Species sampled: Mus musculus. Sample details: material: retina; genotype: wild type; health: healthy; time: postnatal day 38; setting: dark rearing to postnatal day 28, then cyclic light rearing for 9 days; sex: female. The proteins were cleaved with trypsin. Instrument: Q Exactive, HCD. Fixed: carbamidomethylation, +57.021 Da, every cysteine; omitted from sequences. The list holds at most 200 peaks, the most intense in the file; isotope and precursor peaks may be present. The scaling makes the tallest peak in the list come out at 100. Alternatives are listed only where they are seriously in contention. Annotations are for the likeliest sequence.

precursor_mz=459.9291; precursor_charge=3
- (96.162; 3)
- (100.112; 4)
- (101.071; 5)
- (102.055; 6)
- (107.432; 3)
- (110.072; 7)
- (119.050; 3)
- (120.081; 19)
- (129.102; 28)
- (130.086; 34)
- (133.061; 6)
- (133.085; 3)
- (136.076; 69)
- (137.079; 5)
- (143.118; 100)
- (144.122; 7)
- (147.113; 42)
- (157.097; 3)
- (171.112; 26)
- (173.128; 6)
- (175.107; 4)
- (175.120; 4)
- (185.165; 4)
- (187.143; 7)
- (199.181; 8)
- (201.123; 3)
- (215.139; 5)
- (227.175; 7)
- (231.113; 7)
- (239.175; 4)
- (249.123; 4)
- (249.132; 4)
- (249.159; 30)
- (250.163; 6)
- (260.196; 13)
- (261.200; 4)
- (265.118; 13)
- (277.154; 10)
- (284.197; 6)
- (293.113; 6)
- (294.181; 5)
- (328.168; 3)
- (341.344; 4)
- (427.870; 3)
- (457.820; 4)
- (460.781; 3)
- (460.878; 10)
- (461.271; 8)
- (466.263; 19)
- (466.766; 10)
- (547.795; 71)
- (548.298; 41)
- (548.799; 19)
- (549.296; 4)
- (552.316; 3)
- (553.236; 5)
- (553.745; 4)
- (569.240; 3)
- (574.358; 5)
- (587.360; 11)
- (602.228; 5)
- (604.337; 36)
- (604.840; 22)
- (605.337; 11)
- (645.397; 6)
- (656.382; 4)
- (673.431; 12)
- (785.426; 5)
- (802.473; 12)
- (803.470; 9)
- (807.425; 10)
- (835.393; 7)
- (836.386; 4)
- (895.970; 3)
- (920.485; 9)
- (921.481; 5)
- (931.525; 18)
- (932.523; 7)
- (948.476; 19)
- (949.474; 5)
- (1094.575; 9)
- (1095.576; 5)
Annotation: imm(E) (102.055) | y1-H2O (129.102) | y1-NH3 (130.086) | imm(Y) (136.076) | imm(Y) iso1 (137.079) | a2 (143.118) | a2 iso1 (144.122) | y1 (147.113) | int. GV (157.097) | b2 (171.112) | int. LI-CO (199.181) | int. LI (227.175) | int. IY-CO (249.159) | int. IY-CO iso1 (250.163) | y2 (260.196) | y2 iso1 (261.200) | int. YE-CO (265.118) | int. IY (277.154) | b3 (284.197) | int. YE (293.113) | y8 2+ (466.263) | y8 2+ iso1 (466.766) | y9 2+ (547.795) | y9 2+ iso1 (548.298) | y9 2+ iso2 (548.799) | y9 2+ iso3 (549.296) | y10 2+ (604.337) | y10 2+ iso1 (604.840) | y10 2+ iso2 (605.337) | y6 (673.431) | y7 (802.473) | y7 iso1 (803.470) | y8 (931.525) | y8 iso1 (932.523) | y9 (1094.575) | y9 iso1 (1095.576)
Proposed peptide: GLIYEETRGVLK [very strong, 99%]
PTMs: none; Molecular formula: C62H104N16O19; Intensity explained: 74%; Backbone bonds with an ion: 7 of 11; Order not fixed by the main ion series: G1-L2, T7-V10